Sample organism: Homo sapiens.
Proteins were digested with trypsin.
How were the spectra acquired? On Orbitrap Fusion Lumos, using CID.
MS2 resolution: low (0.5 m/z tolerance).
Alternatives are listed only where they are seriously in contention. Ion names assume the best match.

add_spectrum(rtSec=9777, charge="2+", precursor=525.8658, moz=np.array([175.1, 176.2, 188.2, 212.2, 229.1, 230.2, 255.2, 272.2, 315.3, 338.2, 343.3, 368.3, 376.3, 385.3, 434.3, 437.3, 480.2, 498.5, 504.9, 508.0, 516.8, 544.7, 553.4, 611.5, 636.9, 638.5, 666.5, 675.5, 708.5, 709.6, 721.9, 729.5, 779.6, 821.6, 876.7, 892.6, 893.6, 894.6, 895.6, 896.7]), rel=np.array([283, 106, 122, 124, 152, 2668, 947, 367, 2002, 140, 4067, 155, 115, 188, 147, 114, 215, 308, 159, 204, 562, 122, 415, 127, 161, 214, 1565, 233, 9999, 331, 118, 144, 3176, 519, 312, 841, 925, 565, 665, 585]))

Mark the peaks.
175.1 y1; 272.2 y2; 385.3 y3; 498.5 y4; 708.5 y6; 343.3 b1; 553.4 b3; 666.5 b4; 779.6 b5; 876.7 b6; 255.2 y2-17; 315.3 a1; 638.5 a4; 516.8 p-18^2+; 709.6 y6 iso1

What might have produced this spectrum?
(tmt)-LPLLLPR [99%]

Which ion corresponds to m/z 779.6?
mz=779.6; ion=b5; description=the first 5 residues (LPLLL), charge 1+

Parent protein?
DNA-binding protein RFX5 (RFX5, P48382), residues 329 to 335.

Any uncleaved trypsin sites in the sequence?
It has none.